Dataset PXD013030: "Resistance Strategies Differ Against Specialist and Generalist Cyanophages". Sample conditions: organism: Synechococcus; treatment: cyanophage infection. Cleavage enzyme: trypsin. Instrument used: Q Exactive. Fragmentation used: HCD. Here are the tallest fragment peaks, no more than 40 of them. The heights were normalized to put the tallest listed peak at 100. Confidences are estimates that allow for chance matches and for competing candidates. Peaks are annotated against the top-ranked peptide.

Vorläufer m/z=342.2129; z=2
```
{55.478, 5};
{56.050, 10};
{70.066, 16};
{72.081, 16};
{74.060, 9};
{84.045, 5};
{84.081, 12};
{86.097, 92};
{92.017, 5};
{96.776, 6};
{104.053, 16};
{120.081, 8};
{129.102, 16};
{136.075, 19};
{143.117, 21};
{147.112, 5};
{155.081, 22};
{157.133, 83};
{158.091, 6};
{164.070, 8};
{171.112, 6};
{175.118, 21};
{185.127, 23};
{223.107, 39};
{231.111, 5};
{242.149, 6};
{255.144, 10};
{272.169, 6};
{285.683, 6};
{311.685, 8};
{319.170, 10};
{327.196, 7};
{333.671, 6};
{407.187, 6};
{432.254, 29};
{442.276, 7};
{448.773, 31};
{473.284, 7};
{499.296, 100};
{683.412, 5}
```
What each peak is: 175.118 -> y1, 272.169 -> y2, 442.276 -> y4, 499.296 -> y5, 185.127 -> b2, 242.149 -> b3, 158.091 -> y1-NH3, 255.144 -> y2-NH3, 157.133 -> a2, 683.412 -> precursor, 143.117 -> int(LG-CO), 171.112 -> int(LG), 70.066 -> immonium P, 72.081 -> immonium V, 86.097 -> immonium L/I
Candidate peptides:
1) ALGVAPR: fair, 75%